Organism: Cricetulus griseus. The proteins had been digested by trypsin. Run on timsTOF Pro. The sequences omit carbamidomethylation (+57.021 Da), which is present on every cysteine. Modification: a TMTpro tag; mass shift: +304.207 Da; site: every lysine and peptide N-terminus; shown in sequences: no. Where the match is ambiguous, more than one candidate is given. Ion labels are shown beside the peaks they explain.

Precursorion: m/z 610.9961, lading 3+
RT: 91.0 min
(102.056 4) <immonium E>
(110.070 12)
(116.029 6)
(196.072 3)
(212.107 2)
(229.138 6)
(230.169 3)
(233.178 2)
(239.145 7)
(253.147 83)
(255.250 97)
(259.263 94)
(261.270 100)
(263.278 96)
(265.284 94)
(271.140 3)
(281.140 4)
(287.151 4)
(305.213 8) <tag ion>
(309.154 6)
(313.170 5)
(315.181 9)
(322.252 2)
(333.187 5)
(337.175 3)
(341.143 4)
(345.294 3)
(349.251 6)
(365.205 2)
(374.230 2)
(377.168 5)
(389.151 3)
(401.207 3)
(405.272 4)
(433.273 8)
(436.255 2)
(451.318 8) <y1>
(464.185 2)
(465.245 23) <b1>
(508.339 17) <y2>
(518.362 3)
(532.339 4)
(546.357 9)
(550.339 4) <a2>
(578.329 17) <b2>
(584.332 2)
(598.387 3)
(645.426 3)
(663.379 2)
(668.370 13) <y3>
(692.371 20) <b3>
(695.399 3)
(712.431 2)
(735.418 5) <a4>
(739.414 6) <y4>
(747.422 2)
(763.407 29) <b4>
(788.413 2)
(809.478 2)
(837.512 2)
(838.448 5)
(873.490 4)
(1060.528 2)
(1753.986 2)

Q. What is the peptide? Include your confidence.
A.
* CINALSEACGK (very strong, 99%)

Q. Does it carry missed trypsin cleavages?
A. Zero missed sites.

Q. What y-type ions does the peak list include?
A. y1, y2, y3 and y4.